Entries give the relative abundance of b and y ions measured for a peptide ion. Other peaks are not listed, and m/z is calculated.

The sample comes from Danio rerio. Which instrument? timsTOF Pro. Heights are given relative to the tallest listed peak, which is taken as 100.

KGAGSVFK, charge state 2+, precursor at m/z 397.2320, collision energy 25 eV
257.161 [15] [b3+]
294.181 [8] [y2+]
314.182 [4] [b4+]
393.250 [19] [y3+]
401.214 [24] [b5+]
480.282 [5] [y4+]
500.283 [39] [b6+]
537.303 [24] [y5+]
608.340 [22] [y6+]
647.351 [20] [b7+]
665.362 [100] [y7+]

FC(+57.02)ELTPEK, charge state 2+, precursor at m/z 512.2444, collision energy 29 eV
276.155 [11] [y2+]
308.106 [10] [b2+]
373.208 [100] [y3+]
437.149 [8] [b3+]
474.256 [33] [y4+]
550.233 [5] [b4+]
587.340 [20] [y5+]
651.281 [14] [b5+]
716.383 [17] [y6+]
876.413 [10] [y7+]
877.376 [2] [b7+]

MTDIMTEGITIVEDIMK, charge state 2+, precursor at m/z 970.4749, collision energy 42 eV
348.122 [94] [b3+]
461.206 [78] [b4+]
592.247 [100] [b5+]
635.307 [44] [y5+]
693.295 [81] [b6+]
734.375 [43] [y6+]
822.337 [31] [b7+]
948.507 [12] [y8+]
1061.591 [54] [y9+]
1118.613 [50] [y10+]
1247.655 [51] [y11+]
1348.703 [12] [y12+]

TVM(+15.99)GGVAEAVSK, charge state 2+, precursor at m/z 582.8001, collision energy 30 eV
333.213 [34] [y3+]
348.159 [15] [b3+]
404.250 [35] [y4+]
405.180 [29] [b4+]
462.202 [32] [b5+]
533.293 [58] [y5+]
561.270 [15] [b6+]
604.330 [95] [y6+]
632.307 [30] [b7+]
703.398 [28] [y7+]
760.420 [24] [y8+]
817.441 [100] [y9+]
832.387 [45] [b9+]
931.455 [24] [b10+]
964.477 [83] [y10+]
1063.545 [36] [y11+]

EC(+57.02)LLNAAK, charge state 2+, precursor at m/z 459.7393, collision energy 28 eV
218.150 [39] [y2+]
289.187 [40] [y3+]
290.081 [38] [b2+]
403.165 [35] [b3+]
403.230 [86] [y4+]
516.249 [9] [b4+]
516.314 [100] [y5+]
629.398 [97] [y6+]
701.329 [49] [b6+]
789.429 [56] [y7+]

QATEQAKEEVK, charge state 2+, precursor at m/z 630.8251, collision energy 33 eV
246.181 [97] [y2+]
375.224 [74] [y3+]
504.266 [73] [y4+]
632.361 [100] [y5+]
703.398 [74] [y6+]
831.457 [61] [y7+]
886.427 [53] [b8+]
960.500 [63] [y8+]
1015.469 [29] [b9+]
1061.547 [45] [y9+]
1132.584 [37] [y10+]